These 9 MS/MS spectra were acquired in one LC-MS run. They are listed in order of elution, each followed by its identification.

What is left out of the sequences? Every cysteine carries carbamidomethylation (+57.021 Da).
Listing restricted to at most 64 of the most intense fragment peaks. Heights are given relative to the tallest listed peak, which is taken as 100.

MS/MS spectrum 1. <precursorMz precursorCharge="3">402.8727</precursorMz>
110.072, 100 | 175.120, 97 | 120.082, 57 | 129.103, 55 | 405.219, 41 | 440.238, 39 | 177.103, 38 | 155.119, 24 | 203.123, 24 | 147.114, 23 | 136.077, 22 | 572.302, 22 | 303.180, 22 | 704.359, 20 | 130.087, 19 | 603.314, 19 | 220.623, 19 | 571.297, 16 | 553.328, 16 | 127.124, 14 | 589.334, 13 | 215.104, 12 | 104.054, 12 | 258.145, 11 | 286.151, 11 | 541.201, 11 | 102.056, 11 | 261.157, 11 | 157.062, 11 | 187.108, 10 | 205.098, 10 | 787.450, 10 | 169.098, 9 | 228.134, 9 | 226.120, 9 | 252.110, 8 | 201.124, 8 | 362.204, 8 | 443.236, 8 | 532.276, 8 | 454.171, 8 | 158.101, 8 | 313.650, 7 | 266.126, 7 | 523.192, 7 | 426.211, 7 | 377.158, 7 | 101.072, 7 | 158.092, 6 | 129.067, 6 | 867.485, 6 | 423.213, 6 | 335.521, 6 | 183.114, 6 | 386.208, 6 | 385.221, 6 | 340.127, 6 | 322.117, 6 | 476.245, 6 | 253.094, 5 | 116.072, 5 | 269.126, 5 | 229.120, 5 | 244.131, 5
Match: SDHNSLLHQR
Confidence: near certain
Runners-up: none close
PTMs: none | Share of listed intensity explained: 36%
Peaks accounted for:
- 175.120: y1
- 303.180: y2
- 440.238: y3
- 220.623: y3^2+
- 553.328: y4
- 867.485: y7
- 335.521: y8^3+
- 340.127: b3
- 454.171: b4
- 541.201: b5
- 158.092: y1-NH3
- 286.151: y2-NH3
- 423.213: y3-NH3
- 322.117: b3-H2O
- 523.192: b5-H2O
- 101.072: imm(Q)
- 110.072: imm(H)

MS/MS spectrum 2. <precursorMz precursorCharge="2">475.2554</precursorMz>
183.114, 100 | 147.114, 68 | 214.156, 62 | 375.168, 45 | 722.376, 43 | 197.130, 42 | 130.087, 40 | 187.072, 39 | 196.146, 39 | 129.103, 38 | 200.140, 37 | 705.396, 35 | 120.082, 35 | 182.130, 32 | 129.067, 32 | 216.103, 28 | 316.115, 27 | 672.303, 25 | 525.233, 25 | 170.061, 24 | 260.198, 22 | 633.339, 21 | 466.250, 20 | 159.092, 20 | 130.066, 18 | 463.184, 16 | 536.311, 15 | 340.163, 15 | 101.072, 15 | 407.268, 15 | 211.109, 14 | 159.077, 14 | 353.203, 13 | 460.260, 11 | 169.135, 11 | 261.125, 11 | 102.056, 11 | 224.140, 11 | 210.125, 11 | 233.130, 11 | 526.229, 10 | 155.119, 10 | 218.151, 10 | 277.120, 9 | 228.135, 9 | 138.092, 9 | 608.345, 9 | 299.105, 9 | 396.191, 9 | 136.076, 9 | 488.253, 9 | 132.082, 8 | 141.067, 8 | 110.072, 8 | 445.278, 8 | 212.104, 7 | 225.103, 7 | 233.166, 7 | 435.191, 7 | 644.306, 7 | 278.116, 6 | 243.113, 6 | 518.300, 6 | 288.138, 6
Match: QVGEEFIK
Confidence: near certain
Runners-up: none close
PTMs: none | Share of listed intensity explained: 38%
Peaks accounted for:
- 147.114: y1
- 260.198: y2
- 407.268: y3
- 536.311: y4
- 722.376: y6
- 228.135: b2
- 129.103: y1-H2O
- 130.087: y1-NH3
- 518.300: y4-H2O
- 210.125: b2-H2O
- 211.109: b2-NH3
- 396.191: b4-H2O
- 525.233: b5-H2O
- 672.303: b6-H2O
- 101.072: a1
- 200.140: a2
- 466.250: parent-H2O^2+
- 316.115: internal GEE
- 463.184: internal GEEF
- 102.056: imm(E)
- 120.082: imm(F)

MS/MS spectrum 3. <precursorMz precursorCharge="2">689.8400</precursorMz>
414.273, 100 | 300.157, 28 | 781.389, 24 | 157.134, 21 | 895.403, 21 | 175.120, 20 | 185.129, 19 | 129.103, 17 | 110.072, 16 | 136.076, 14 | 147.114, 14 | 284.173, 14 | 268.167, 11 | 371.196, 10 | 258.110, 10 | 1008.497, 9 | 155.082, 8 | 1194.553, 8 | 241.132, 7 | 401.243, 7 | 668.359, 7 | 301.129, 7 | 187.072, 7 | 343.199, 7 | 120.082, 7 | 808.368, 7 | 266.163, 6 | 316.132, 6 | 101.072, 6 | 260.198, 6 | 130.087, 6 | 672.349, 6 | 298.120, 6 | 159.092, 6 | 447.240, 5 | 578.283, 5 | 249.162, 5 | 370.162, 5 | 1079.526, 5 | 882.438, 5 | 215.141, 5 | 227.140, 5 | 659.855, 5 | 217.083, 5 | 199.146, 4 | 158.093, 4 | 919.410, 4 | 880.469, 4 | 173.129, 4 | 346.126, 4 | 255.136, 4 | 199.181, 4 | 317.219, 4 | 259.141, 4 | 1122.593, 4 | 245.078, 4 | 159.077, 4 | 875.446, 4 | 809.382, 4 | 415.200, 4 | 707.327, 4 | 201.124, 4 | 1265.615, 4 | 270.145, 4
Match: LADALSTEMYHK
Confidence: near certain
Runners-up: none close
PTMs: none | Share of listed intensity explained: 41%
Peaks accounted for:
- 147.114: y1
- 284.173: y2
- 447.240: y3
- 578.283: y4
- 707.327: y5
- 808.368: y6
- 895.403: y7
- 1008.497: y8
- 1079.526: y9
- 1194.553: y10
- 185.129: b2
- 300.157: b3
- 371.196: b4
- 129.103: y1-H2O
- 130.087: y1-NH3
- 266.163: y2-H2O
- 157.134: a2
- 343.199: a4
- 258.110: internal ADA
- 110.072: imm(H)
- 136.076: imm(Y)

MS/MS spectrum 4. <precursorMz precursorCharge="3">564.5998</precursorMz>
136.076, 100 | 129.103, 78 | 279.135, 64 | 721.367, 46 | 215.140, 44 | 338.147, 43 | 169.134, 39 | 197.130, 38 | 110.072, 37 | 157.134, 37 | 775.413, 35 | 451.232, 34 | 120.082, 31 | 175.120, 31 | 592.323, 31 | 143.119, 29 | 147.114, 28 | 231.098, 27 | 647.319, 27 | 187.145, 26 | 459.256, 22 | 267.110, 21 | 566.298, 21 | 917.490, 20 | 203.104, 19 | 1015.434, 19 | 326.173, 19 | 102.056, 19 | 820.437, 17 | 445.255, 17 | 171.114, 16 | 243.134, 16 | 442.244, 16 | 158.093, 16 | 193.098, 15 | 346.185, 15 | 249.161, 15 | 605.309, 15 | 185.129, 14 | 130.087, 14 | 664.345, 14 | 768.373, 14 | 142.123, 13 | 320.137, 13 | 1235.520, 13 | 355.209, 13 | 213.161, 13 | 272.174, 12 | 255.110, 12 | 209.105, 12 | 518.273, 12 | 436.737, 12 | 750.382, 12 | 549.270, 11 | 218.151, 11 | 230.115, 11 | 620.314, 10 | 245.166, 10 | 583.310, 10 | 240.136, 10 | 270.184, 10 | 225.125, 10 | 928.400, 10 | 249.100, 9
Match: ITELGYSCYYSHAK
Confidence: near certain
Runners-up: none close
PTMs: only the fixed ones | Share of listed intensity explained: 35%
Peaks accounted for:
- 147.114: y1
- 218.151: y2
- 355.209: y3
- 442.244: y4
- 605.309: y5
- 768.373: y6
- 928.400: y7
- 1015.434: y8
- 1235.520: y10
- 215.140: b2
- 129.103: y1-H2O
- 130.087: y1-NH3
- 197.130: b2-H2O
- 326.173: b3-H2O
- 187.145: a2
- 102.056: imm(E)
- 110.072: imm(H)
- 136.076: imm(Y)

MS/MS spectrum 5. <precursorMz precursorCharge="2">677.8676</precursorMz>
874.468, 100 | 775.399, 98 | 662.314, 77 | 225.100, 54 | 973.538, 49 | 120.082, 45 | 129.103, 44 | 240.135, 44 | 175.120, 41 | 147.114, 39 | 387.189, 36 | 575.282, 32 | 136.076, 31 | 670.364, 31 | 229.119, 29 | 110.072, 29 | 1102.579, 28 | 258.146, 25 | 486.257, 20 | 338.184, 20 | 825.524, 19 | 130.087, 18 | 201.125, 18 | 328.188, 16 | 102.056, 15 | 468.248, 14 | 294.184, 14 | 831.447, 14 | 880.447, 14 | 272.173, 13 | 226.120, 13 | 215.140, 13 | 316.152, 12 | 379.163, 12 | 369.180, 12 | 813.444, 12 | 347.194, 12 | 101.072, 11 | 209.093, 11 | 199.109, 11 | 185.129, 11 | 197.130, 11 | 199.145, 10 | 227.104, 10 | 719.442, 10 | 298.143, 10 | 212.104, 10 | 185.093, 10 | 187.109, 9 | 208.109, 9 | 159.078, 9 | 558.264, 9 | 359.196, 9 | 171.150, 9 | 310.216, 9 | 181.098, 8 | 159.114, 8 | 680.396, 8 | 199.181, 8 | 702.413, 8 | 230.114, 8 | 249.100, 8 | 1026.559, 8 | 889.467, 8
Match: QTVASSYLSSAIK
Confidence: very likely
Runners-up: none close
PTMs: none | Share of listed intensity explained: 12%
Peaks accounted for:
- 147.114: y1
- 1026.559: y10
- 230.114: b2
- 129.103: y1-H2O
- 130.087: y1-NH3
- 212.104: b2-H2O
- 101.072: a1
- 136.076: imm(Y)

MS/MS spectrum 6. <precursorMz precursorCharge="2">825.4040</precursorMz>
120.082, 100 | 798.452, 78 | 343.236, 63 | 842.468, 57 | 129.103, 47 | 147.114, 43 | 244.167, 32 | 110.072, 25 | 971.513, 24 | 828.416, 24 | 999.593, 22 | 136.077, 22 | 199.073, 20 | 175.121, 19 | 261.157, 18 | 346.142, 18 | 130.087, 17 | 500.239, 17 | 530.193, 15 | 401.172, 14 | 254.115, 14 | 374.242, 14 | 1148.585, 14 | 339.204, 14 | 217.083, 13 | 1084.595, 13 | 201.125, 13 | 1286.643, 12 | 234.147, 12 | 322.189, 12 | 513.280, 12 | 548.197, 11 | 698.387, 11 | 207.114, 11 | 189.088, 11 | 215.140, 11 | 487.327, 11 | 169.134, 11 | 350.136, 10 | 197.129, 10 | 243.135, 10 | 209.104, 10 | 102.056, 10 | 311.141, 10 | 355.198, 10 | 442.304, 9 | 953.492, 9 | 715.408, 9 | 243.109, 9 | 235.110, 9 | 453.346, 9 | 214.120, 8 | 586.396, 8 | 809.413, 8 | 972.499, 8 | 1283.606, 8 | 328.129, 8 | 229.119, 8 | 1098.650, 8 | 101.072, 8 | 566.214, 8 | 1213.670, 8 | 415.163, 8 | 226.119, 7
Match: ESFSDIEPSSEVPVK
Confidence: near certain
Runners-up: none close
PTMs: none | Share of listed intensity explained: 47%
Peaks accounted for:
- 147.114: y1
- 343.236: y3
- 442.304: y4
- 842.468: y8
- 971.513: y9
- 1084.595: y10
- 1286.643: y12
- 217.083: b2
- 566.214: b5
- 129.103: y1-H2O
- 130.087: y1-NH3
- 953.492: y9-H2O
- 199.073: b2-H2O
- 346.142: b3-H2O
- 548.197: b5-H2O
- 102.056: a1
- 189.088: a2
- 350.136: internal FSD
- 401.172: internal EPSS
- 500.239: internal PSSEV
- 120.082: imm(F)

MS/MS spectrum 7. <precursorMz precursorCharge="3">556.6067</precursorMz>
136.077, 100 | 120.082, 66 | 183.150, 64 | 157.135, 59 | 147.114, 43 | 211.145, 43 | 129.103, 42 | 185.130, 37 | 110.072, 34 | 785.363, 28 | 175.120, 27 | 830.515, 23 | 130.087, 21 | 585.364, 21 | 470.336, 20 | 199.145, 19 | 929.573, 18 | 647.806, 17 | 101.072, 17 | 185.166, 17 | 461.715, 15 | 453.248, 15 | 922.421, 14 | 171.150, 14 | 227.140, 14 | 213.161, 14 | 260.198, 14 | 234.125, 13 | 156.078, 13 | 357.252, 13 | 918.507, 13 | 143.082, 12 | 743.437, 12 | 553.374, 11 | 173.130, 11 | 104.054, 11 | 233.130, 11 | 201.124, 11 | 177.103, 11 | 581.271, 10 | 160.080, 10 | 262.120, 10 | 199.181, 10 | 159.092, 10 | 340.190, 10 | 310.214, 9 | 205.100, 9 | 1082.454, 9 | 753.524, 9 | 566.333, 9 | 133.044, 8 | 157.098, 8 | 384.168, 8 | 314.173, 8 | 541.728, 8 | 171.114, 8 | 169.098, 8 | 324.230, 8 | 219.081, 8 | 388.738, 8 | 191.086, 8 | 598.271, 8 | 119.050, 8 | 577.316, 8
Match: YPIVLCHGFSGFDR
Confidence: near certain
Runners-up: none close
PTMs: only the fixed ones | Share of listed intensity explained: 31%
Peaks accounted for:
- 175.120: y1
- 581.271: y5
- 785.363: y7
- 922.421: y8
- 461.715: y8^2+
- 1082.454: y9
- 541.728: y9^2+
- 598.271: y10^2+
- 647.806: y11^2+
- 233.130: a2
- 310.214: internal PIV
- 110.072: imm(H)
- 120.082: imm(F)
- 133.044: imm(C(cam))
- 136.077: imm(Y)

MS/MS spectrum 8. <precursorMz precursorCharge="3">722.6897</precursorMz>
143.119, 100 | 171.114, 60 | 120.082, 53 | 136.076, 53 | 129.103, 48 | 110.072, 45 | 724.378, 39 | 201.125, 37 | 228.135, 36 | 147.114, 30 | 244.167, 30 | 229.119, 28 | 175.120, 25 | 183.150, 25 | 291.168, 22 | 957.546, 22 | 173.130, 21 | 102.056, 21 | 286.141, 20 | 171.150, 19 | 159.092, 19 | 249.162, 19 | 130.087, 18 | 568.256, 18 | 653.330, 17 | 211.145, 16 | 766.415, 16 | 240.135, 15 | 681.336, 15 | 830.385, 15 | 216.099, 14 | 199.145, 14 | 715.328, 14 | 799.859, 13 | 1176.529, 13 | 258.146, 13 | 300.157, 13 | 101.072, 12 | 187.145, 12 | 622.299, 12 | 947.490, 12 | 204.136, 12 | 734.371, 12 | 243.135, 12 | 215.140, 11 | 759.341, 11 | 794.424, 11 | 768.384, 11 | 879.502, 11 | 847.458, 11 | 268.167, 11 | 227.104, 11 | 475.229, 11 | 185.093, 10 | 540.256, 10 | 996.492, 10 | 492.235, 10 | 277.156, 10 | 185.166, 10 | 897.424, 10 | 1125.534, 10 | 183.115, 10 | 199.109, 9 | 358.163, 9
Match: GIEYLDLEEEQLNTVEGSK
Confidence: very likely
Runners-up: none close
PTMs: none | Share of listed intensity explained: 33%
Peaks accounted for:
- 147.114: y1
- 291.168: y3
- 734.371: y7
- 847.458: y8
- 171.114: b2
- 300.157: b3
- 129.103: y1-H2O
- 130.087: y1-NH3
- 143.119: a2
- 286.141: internal VEG
- 358.163: internal DLE
- 101.072: imm(Q)
- 102.056: imm(E)
- 136.076: imm(Y)

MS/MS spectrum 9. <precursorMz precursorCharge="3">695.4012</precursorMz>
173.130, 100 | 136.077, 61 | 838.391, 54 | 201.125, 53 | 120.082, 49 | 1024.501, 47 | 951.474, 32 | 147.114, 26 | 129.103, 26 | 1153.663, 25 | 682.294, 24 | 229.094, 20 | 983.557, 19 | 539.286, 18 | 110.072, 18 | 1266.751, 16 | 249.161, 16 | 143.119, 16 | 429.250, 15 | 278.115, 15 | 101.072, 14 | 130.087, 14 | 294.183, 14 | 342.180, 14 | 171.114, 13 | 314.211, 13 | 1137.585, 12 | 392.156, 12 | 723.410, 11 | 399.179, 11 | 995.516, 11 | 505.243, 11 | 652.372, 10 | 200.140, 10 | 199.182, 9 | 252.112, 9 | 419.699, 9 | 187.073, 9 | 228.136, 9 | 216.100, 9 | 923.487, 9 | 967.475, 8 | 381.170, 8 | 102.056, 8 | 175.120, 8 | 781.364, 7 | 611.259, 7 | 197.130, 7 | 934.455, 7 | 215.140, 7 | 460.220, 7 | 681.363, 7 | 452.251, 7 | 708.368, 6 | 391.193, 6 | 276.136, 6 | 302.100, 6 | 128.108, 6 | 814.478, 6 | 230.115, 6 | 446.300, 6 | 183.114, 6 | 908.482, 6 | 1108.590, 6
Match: SILYNNIIGITEGHLSIVK
Confidence: very likely
Runners-up: none close
PTMs: none | Share of listed intensity explained: 42%
Peaks accounted for:
- 147.114: y1
- 446.300: y4
- 983.557: y9
- 1153.663: y11
- 1266.751: y12
- 201.125: b2
- 314.211: b3
- 129.103: y1-H2O
- 130.087: y1-NH3
- 215.140: y4-NH3^2+
- 183.114: b2-H2O
- 173.130: a2
- 342.180: internal NNI
- 392.156: internal YNN
- 505.243: internal LYNN
- 102.056: imm(E)
- 110.072: imm(H)
- 136.077: imm(Y)

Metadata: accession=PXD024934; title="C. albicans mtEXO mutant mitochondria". Sampled organism(s): Candida albicans. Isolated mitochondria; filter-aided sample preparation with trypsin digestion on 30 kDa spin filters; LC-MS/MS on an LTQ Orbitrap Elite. The sample: material: isolated mitochondria; extract: FASP trypsin digest. Protein digestion was performed with trypsin. Spectra were recorded on LTQ Orbitrap Elite using HCD fragmentation.